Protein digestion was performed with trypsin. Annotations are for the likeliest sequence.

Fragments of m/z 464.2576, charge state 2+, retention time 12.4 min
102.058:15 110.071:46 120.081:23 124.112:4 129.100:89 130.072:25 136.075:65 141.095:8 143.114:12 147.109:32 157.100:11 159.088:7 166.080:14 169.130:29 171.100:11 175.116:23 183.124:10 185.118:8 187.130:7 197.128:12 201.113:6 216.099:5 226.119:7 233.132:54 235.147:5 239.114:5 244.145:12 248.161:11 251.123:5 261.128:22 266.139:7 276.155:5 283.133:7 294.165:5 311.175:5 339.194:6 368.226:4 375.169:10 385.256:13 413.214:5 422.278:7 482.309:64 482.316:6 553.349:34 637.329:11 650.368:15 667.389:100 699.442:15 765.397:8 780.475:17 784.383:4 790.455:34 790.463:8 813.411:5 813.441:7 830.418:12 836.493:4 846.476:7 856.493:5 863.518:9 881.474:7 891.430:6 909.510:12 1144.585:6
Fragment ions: 175.12: y1; 197.13: b2-CH4SO; 233.13: a2; 261.13: b2; 311.18: b3-CH4SO; 368.23: y3-NH3; 375.17: b3; 385.26: y3; 482.31: y4; 553.35: y5; 650.37: y6-NH3; 667.39: y6; 780.48: y7
Assignment: M[+15.9949]LNAPPLR
Chance of being right: 99%
Other possibilities: none found
Modifications: oxidation on M1; Precursor mass error: -0.1 ppm; Intensity explained: 35%; Neutral mass: 926.501 Da; Order not shown by the fragments: P6-L7